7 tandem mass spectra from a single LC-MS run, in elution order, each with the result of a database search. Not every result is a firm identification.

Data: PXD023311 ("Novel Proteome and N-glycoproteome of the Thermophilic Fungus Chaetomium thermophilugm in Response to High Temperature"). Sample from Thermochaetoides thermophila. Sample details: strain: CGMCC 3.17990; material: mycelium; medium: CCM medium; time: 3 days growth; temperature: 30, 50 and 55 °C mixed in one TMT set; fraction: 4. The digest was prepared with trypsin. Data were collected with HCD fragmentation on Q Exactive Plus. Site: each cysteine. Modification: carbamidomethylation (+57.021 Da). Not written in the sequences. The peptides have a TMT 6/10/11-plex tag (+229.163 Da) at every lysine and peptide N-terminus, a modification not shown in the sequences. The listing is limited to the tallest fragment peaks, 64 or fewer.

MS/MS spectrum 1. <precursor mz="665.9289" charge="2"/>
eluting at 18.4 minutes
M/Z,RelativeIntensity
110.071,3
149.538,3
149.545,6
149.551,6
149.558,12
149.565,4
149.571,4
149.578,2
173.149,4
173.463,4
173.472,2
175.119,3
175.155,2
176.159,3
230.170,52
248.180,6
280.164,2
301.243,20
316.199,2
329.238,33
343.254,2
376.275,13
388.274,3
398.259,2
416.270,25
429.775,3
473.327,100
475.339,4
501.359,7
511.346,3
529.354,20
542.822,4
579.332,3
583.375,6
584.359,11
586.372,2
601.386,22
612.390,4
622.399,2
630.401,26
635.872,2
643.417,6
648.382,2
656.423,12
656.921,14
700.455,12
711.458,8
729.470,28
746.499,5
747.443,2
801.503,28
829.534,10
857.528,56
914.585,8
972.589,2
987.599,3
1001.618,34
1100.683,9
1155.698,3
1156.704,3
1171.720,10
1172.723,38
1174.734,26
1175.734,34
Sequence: VSITVQPK as its M+1 isotope, probability 99%
Protein's organism: Chaetomium thermophilum
Assigned peaks: intact tag (230.170), a1 (301.243), b1 (329.238), y1 (376.275), a2 (388.274), b2-H2O (398.259), b2 (416.270), y2 (473.327), a3 (501.359), b3-H2O (511.346), b3 (529.354), y3-H2O (583.375), y3-NH3 (584.359), y3 (601.386), b4-H2O (612.390), b4 (630.401), precursor-H2O^2 (656.423), precursor-H2O^2 isotope (656.921), y4 (700.455), b5-H2O (711.458), b5 (729.470), y5 (801.503), a6 (829.534), b6 (857.528), y6 (914.585), y7 (1001.618)

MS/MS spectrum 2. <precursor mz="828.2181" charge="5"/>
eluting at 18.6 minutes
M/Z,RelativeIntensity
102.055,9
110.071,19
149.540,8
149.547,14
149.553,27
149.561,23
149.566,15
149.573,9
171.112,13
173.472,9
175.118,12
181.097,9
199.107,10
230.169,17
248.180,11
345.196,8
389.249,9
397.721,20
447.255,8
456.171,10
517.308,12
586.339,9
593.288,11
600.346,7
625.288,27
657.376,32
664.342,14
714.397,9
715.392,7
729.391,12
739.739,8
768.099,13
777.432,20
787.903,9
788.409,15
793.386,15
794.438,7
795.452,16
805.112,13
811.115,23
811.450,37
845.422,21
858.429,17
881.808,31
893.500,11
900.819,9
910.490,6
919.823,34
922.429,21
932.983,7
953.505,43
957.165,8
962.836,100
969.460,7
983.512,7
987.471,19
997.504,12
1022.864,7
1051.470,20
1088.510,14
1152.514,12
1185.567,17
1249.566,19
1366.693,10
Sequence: DAGLAHVPSRPEDDKLGITPDGGEPTEEEM[Oxidation]QTLR as its M+2 isotope, probability 99%
Protein's organism: Chaetomium thermophilum
Assigned peaks: Imm-E (102.055), Imm-H (110.071), int GL (171.112), y1 (175.118), int TP-H2O (181.097), int TP (199.107), intact tag (230.169), b1 (345.196), y3 (389.249), b6^2 (397.721), b7^2 (447.255), int PDGGE (456.171), y4 (517.308), b4 (586.339), y10-CH4SO^2 (593.288), y5-CH4SO (600.346), y10^2 (625.288), b5 (657.376), y5 (664.342), y6-CH4SO (729.391), b17^3 (739.739), b18^3 (777.432), b13^2 (787.903), b13^2 isotope (788.409), y6 (793.386), b6 (794.438), b19^3 (811.115), b19^3 isotope (811.450), b14^2 (845.422), y7-CH4SO (858.429), b21^3 (881.808), b7 (893.500), b22^3 (900.819), b23^3 (919.823), y7 (922.429), b24^3 (962.836), y8-CH4SO (987.471), y8 (1051.470), y9 (1152.514), y10-CH4SO (1185.567), y10 (1249.566)

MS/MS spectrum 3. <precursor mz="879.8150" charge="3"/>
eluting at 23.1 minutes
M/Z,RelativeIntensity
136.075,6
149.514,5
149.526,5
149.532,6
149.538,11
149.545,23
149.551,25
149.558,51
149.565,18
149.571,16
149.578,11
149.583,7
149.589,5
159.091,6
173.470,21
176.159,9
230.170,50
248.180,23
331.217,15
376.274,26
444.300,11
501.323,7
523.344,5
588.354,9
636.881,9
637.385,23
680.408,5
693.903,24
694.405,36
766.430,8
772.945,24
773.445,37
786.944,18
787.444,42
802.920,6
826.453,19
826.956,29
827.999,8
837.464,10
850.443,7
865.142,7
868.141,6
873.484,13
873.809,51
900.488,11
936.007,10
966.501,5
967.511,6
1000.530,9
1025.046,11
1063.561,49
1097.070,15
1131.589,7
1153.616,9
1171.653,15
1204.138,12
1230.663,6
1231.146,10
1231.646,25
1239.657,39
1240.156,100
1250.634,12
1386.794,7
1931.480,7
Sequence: TLGSPTKENWPEAENFK as its M+2 isotope, probability 90%; TLGSPTKEN[Deamidated]WPEAENFK as its M+1 isotope, probability 10%
Either deamidation, or the instrument picked a heavier isotope.
Protein's organism: Chaetomium thermophilum
Assigned peaks for the first candidate: Imm-W (159.091), intact tag (230.170), b1 (331.217), y1 (376.274), b2 (444.300), b3 (501.323), y2 (523.344), b4 (588.354), b8^2 (636.881), y3 (637.385), b9^2 (693.903), b9^2 isotope (694.405), y4 (766.430), b10^2 (786.944), b10^2 isotope (787.444), b11-NH3^2 (826.956), y5 (837.464), y6 (966.501), y12-NH3^2 (967.511), y7 (1063.561), b9 (1386.794)

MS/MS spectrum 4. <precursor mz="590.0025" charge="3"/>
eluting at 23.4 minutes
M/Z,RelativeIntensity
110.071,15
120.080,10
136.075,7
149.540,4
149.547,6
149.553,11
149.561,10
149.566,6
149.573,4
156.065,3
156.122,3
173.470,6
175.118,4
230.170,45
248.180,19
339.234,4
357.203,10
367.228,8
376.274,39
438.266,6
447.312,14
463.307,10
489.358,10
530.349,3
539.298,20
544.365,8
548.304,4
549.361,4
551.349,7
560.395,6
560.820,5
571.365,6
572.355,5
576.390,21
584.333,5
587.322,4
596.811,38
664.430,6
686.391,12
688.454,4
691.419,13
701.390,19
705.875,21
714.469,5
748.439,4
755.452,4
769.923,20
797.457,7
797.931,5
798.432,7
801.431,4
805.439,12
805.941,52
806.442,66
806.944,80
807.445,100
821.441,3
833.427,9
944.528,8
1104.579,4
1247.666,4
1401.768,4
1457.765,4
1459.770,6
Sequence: unassigned

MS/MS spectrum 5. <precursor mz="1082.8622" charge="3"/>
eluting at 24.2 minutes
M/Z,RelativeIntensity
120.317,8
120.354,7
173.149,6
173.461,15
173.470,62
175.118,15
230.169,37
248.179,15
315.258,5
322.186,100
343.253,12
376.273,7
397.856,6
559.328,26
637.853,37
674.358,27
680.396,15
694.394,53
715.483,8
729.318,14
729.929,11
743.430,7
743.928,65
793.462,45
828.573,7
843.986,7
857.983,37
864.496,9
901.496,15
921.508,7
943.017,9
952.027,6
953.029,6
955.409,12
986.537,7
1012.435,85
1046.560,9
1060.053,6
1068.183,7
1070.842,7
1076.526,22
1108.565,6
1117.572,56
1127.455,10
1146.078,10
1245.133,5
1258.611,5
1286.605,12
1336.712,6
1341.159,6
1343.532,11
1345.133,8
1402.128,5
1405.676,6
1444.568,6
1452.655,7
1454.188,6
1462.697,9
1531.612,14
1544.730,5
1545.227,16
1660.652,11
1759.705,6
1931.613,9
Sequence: LTDDNKEIVVESTSEDGPEYEDFR as its M+1 isotope, probability 99%
Protein's organism: Chaetomium thermophilum
Assigned peaks: y1 (175.118), intact tag (230.169), a1 (315.258), y2 (322.186), b1 (343.253), b3 (559.328), b7^2 (637.853), b4 (674.358), b8^2 (694.394), y5 (729.318), b9^2 (743.928), b10^2 (793.462), b11^2 (857.983), b12^2 (901.496), b13-H2O^2 (943.017), b13^2 (952.027), y7 (955.409), b14-H2O^2 (986.537), y8 (1012.435), b15^2 (1060.053), precursor-H2O^3 (1076.526), b16-H2O^2 (1108.565), b16^2 (1117.572), y9 (1127.455), b17^2 (1146.078), y20^2 (1286.605), y11 (1343.532), y12 (1444.568), b22-NH3^2 (1454.188), b22^2 (1462.697), y13 (1531.612), y14 (1660.652), y15 (1759.705)

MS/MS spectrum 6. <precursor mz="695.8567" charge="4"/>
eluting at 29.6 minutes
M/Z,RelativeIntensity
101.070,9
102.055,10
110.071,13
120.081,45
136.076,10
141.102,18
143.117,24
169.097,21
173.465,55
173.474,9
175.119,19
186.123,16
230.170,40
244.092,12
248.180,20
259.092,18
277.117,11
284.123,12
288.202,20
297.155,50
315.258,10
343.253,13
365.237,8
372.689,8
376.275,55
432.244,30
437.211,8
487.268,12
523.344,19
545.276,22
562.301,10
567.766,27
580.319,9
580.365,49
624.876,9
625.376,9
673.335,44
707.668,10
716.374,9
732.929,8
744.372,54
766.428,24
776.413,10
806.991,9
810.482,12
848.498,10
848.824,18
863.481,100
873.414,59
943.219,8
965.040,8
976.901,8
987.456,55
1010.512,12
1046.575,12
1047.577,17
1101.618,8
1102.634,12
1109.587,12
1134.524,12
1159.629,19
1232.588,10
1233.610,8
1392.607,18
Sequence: AEDQAENFEEILPAQPADGFK as its M+3 isotope, probability 99%
Protein's organism: Chaetomium thermophilum
Assigned peaks: Imm-Q (101.070), Imm-E (102.055), Imm-F (120.081), int PA-CO (141.102), int PA (169.097), intact tag (230.170), int DQ (244.092), int EE (259.092), int FE (277.117), int PAD (284.123), int PAQ (297.155), y1 (376.275), y6^2 (432.244), y7-H2O^2 (487.268), y2 (523.344), b3 (545.276), y9^2 (580.319), y3 (580.365), b4 (673.335), a5 (716.374), b5 (744.372), y5 (766.428), y6 (863.481), b6 (873.414), b7 (987.456), b8 (1134.524), y9 (1159.629), b10 (1392.607)

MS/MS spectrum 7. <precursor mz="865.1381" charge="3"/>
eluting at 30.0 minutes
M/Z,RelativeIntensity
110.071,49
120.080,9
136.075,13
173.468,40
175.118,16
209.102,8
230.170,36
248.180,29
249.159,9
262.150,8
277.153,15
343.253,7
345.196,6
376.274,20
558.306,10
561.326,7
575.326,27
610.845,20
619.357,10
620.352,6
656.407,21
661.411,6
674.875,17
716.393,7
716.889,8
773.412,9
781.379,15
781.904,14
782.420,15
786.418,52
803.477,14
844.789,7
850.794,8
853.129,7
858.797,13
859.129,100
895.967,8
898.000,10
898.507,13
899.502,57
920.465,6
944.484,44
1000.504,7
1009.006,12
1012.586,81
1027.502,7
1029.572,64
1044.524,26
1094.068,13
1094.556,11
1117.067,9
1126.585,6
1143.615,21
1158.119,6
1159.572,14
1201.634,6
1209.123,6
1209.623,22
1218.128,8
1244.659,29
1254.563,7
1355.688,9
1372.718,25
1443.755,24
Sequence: QAELDLLHAQTNPEFPLSLAR as its M+1 isotope, probability 99%
Protein's organism: Chaetomium thermophilum
Assigned peaks: Imm-H (110.071), Imm-F (120.080), y1 (175.118), int HA (209.102), intact tag (230.170), b3 (558.306), b8^2 (575.326), b9^2 (610.845), y6 (656.407), b10^2 (674.875), b11-H2O^2 (716.393), b11-NH3^2 (716.889), b12-H2O^2 (773.412), y14-H2O^2 (781.904), b12^2 (782.420), b5 (786.418), y7 (803.477), precursor-H2O^3 (858.797), precursor-NH3^3 (859.129), b6 (899.502), b16-NH3^2 (1009.006), b7 (1012.586), y9 (1029.572), y10-NH3 (1126.585), y10 (1143.615), y11 (1244.659), y12-NH3 (1355.688), y12 (1372.718), y13 (1443.755)